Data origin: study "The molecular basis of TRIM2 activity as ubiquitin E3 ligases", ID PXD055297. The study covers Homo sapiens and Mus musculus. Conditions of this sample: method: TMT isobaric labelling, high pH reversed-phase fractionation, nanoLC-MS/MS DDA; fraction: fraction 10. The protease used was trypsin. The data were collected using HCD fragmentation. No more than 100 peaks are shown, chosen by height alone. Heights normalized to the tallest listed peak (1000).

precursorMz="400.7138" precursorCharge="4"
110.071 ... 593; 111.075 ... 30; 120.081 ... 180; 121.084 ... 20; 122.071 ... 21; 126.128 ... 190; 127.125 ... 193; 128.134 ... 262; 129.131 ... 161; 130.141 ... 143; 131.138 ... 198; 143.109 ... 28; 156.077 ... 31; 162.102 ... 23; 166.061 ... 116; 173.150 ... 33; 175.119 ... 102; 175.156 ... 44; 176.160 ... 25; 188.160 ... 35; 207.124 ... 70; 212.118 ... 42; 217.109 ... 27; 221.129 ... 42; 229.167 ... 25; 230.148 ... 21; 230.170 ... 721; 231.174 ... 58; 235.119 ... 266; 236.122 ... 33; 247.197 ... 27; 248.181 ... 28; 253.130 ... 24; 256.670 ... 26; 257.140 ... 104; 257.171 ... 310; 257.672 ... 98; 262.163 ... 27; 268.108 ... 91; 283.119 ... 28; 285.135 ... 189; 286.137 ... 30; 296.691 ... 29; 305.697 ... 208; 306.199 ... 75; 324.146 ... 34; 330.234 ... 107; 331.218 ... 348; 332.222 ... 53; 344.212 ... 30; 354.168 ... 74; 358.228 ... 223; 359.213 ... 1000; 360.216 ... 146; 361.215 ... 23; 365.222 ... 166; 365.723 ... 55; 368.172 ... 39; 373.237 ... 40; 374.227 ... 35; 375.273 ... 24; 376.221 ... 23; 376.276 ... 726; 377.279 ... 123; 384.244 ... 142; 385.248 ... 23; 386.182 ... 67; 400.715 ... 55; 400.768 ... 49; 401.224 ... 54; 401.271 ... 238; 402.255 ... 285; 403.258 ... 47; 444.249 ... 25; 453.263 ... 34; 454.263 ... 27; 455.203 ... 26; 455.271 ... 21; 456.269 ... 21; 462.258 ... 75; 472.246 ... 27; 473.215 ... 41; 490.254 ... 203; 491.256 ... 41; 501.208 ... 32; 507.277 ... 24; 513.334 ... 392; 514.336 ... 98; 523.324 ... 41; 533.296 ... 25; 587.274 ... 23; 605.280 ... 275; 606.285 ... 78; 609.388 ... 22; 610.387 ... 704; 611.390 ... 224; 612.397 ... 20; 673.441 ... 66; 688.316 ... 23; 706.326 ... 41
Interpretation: [TMT6plex]-EMDTFHPHK[TMT6plex] - very high
Theoretical neutral mass: 1598.8281 Da
Intensity explained: 76%
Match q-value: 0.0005
From protein: Nidogen-1 (Nid1, P10493)
Stretches of unproven order: none
Peaks accounted for: 110.071: H immonium | 111.075: H immonium isotope | 120.081: F immonium | 121.084: F immonium isotope | 126.128: reporter | 127.125: reporter | 128.134: reporter | 129.131: reporter | 130.141: reporter | 131.138: reporter | 207.124: HP-CO internal | 230.170: intact tag | 231.174: intact tag isotope | 235.119: HP internal | 236.122: HP internal isotope | 257.140: FH-CO internal | 257.171: y2 2+ | 257.672: y2 2+ isotope | 285.135: FH internal | 286.137: FH internal isotope | 305.697: y3 2+ | 306.199: y3 2+ isotope | 331.218: a1 | 332.222: a1 isotope | 359.213: b1 | 360.216: b1 isotope | 368.172: TFH-H2O internal | 374.227: y4 2+ | 376.276: y1 | 377.279: y1 isotope | 386.182: TFH internal | 400.715: precursor 4+ | 462.258: a2 | 472.246: b2-H2O | 490.254: b2 | 491.256: b2 isotope | 501.208: DTFH internal | 513.334: y2 | 514.336: y2 isotope | 587.274: b3-H2O | 605.280: b3 | 606.285: b3 isotope | 610.387: y3 | 611.390: y3 isotope | 612.397: y3 2nd isotope | 688.316: b4-H2O | 706.326: b4